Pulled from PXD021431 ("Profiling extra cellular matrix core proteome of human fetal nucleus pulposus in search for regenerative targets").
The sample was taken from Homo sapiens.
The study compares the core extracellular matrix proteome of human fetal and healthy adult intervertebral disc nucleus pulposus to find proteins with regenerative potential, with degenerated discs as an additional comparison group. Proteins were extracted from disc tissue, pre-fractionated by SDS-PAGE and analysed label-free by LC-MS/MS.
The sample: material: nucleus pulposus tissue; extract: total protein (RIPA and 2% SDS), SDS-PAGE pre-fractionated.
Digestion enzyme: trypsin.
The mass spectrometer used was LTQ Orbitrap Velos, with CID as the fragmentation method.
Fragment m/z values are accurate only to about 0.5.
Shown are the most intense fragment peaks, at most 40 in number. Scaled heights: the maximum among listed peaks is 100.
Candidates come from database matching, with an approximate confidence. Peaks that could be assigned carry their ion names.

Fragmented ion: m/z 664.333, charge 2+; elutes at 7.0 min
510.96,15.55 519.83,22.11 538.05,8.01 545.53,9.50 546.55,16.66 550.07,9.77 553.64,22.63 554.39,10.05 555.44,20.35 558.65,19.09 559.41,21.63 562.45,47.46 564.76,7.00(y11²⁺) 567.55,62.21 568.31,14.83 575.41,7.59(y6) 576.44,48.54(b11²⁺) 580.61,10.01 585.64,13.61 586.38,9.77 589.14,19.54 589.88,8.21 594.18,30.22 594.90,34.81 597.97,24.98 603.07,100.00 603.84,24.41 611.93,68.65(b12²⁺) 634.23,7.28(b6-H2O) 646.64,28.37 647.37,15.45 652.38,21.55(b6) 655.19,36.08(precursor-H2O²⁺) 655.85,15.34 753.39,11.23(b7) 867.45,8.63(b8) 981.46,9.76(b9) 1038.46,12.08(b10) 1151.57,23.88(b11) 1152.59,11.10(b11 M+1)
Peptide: LSHNSLTNNGLAS
Estimated probability: 0.99
Mods: none
Matched intensity: 30%
Cleavages seen: 8 of 12
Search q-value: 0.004
Protein: Fibromodulin (FMOD, Q06828)
Protein positions: 275-287
Species: Homo sapiens
Measured neutral mass: 1326.651 Da
Order taken from the database: L1-S2, H3-L6